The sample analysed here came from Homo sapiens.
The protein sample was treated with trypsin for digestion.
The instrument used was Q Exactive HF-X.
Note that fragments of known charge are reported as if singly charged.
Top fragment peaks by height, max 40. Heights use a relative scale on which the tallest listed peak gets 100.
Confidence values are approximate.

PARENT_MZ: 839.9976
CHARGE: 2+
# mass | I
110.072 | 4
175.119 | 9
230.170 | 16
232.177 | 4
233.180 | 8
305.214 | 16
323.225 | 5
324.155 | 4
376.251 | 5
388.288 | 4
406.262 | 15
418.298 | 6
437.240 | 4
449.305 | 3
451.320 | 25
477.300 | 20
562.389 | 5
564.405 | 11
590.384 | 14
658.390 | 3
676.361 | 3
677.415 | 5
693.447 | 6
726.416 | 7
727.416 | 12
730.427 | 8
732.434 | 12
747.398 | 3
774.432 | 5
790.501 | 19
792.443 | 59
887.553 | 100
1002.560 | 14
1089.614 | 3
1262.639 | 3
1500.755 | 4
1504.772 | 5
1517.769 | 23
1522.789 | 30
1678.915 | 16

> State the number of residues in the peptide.
Residues: 10.

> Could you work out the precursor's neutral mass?
M = (m/z − 1.00728) × 2 = 1677.981 Da.

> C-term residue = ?
K, lysine.

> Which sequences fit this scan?
(tmtpro)-TAISDPPELK(tmtpro) (confident, 99%)

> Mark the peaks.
{"305.214": "whole tag", "324.155": "int(PPE)", "406.262": "b1", "437.240": "int(PPEL)", "449.305": "a2", "451.320": "y1", "477.300": "b2", "562.389": "a3", "564.405": "y2", "590.384": "b3", "677.415": "b4", "693.447": "y3", "774.432": "b5-H2O", "790.501": "y4", "792.443": "b5", "887.553": "y5", "1089.614": "y7"}

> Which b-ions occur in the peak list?
b1, b2, b3, b4 and b5.

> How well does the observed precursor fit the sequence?
m/z (calc) = 839.9972; error = +0.5 ppm.